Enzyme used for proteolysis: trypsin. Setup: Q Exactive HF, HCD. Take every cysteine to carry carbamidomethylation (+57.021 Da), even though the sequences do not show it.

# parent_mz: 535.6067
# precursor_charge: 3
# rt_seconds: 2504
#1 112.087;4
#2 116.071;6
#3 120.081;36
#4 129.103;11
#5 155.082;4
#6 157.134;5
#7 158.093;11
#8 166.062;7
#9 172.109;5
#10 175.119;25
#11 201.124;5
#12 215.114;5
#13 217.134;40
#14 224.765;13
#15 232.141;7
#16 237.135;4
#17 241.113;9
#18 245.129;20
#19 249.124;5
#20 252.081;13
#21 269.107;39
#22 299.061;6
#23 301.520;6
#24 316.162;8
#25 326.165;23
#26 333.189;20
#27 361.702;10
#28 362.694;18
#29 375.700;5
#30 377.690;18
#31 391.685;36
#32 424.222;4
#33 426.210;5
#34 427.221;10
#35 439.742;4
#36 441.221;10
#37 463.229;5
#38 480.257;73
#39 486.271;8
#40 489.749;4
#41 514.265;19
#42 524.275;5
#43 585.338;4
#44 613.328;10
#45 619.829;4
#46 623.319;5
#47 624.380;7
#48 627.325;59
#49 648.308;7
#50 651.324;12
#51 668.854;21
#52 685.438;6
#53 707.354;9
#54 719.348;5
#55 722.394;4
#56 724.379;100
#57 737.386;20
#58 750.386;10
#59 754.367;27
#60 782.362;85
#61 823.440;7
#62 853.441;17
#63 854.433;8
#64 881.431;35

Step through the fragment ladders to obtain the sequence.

The precursor ion (m/z 535.6067, charge 3+) has a neutral mass of 1603.798 Da.

For the y series, read from the C-terminus and start from water plus a proton (19.018):
y1 175.119: +156.101 = R
y2 232.141: +57.022 = G
y3 333.189: +101.048 = T
y4 480.257: +147.068 = F
y5 627.325: +147.068 = F
y6 724.379: +97.054 = P
y7 823.440: +99.061 = V
Last y ion to whole peptide (MH+): 781.37 = an unread stretch

b series read N-terminus first; origin at a proton (1.007):
b2 269.107: +268.100 = perhaps H + M (order unknown)
b4 524.275: +255.168 = perhaps R + V (order unknown)
b6 782.362: +258.087 = tentatively E + E
b7 881.431: +99.069 = V

Reading, N- to C-terminus: [gap 268.100][gap 255.168][gap 258.087]VPFFTGR (unresolved stretches are given as masses).

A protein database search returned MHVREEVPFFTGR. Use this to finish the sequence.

The gap of 268.100 is MH, calculated 268.099.
The gap of 255.168 is VR, calculated 255.170.
The gap of 258.087 is EE, calculated 258.085.
The peptide's calculated mass is 1603.793 Da.

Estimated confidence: secure, 99%
Assignments: 112.087 (imm. R-NH3), 120.081 (imm. F), 158.093 (y1-NH3), 175.119 (y1), 215.114 (y2-NH3), 217.134 (internal-PF-CO), 232.141 (y2), 237.135 (internal-HV), 241.113 (a2), 245.129 (internal-PF), 249.124 (internal-FT), 269.107 (b2), 316.162 (y3-NH3), 333.189 (y3), 362.694 (y6^2), 391.685 (b6^2), 441.221 (b7^2), 463.229 (y4-NH3), 480.257 (y4), 489.749 (b8^2), 514.265 (internal-VREE), 524.275 (b4), 627.325 (y5), 668.854 (y11^2), 707.354 (y6-NH3), 724.379 (y6), 737.386 (y12^2), 754.367 (a6), 782.362 (b6), 823.440 (y7), 853.441 (a7), 881.431 (b7)